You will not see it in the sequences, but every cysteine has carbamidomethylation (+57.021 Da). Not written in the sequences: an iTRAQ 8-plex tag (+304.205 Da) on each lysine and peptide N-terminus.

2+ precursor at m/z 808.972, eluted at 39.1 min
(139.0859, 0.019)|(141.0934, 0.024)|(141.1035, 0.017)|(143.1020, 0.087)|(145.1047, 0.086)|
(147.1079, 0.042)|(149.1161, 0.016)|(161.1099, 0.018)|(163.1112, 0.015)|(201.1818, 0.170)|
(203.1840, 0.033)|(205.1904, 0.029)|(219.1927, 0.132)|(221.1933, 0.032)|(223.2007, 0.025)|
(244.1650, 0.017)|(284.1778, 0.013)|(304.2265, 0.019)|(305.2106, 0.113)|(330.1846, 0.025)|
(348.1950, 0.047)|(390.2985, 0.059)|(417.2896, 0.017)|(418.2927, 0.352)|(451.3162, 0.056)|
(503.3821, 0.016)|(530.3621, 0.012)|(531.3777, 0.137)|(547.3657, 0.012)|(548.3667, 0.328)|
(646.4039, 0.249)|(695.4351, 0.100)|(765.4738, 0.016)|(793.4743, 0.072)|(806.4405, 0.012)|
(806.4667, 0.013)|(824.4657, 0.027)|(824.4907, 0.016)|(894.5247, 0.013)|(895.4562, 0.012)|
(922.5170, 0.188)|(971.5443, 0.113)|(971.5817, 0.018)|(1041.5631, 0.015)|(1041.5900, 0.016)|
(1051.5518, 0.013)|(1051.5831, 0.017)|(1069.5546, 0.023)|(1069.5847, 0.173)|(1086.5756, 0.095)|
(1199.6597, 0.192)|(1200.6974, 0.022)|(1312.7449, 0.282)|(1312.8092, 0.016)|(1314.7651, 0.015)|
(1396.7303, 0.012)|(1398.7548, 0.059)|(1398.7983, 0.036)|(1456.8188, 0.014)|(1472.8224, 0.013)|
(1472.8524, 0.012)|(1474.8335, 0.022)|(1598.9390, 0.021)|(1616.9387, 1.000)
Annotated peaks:
y1 +K: 451.3162
y2 +P: 548.3667
y3 +F: 695.4351
y5 +FE: 971.5443
y6 +D: 1086.5756
y7 +I: 1199.6597
b1 +I: 418.2927
b2 +I: 531.3777
b3 +D: 646.4039
b4 +F: 793.4743
b5 +E: 922.5170
b6 +F: 1069.5847
y2-18: 530.3621
y4-18: 806.4667
y6-17: 1069.5546
b6-18: 1051.5831
a1: 390.2985
a2: 503.3821
a4: 765.4738
a5: 894.5247
a6: 1041.5900
p: 1616.9387
whole tag: 305.2106
Interpretation: IIDFEFPK
Reliability: 0.99
Alternatives: none
Modified residues: only the fixed ones
Elemental formula: C64[13C]14H121N15[15N]2O19
Intensity explained: 69%
Backbone bonds with an ion: 7 of 7
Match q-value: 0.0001
Observed mass: 1615.929 Da

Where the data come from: Biological source: Arachis hypogaea. Sample conditions: run type: fraction series; material: shell; extract: high-pH reversed-phase peptide fraction; itraq channels: mixed treatment conditions. The proteins were cleaved with trypsin. The experiment used TripleTOF 5600 as its mass spectrometer.